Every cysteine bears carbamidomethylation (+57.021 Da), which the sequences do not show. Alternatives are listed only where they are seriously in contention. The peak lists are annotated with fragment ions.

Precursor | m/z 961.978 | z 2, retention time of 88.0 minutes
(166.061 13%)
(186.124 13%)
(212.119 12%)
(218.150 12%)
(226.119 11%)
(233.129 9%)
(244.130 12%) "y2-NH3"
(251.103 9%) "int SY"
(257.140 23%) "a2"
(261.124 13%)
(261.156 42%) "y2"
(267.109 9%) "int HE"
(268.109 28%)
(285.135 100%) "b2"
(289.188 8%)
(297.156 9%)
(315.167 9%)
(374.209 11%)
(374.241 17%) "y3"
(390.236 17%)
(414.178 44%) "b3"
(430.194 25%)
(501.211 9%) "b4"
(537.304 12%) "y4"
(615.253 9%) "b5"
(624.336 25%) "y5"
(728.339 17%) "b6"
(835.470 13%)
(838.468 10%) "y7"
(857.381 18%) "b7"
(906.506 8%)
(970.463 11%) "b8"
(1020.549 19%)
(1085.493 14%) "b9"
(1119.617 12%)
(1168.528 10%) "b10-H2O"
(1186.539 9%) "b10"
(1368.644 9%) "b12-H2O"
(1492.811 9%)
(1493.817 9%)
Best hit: FHESNLELDTISYINK
Match confidence: almost certain, 99%
Mods: none; Elemental formula: C86H131N21O29; Intensity explained: 61%; Bonds covered: 13 of 15; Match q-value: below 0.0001; Protein: Ribonuclease H1 N-terminal domain-containing protein (HMPREF0397_0074, D5RA39); Position in protein: 170-185; Taxon: Fusobacterium nucleatum; Stretches of unproven order: F1-H2, N15-K16
Probable co-eluting peptide: GKEDPYLVNAGAGFITAAK, charge 2, m/z 961.50; its peaks: 186.124 (b2), 218.150 (y2), 289.188 (y3), 315.167 (b3), 390.236 (y4), 430.194 (b4), 835.470 (y9), 906.506 (y10), 1020.549 (y11), 1119.617 (y12), 1492.811 (y15)

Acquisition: Sampled organism(s): Fusobacterium nucleatum subsp. nucleatum ATCC 23726. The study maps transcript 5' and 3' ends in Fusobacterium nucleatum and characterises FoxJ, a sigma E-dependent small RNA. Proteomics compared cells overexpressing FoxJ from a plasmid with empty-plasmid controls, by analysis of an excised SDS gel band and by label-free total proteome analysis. Gel band excision with in-gel trypsin digestion, or reduction/alkylation, acetone precipitation, Lys-C/trypsin digestion of total protein; nanoLC-MS/MS on Orbitrap Fusion ETD with EASY-nLC 1000; MaxQuant label-free quantification. The sample: strain: ATCC 23726; material: cells; genome: NZ_CP028109.1. Proteins were proteolysed with trypsin. Setup: Orbitrap Fusion, HCD.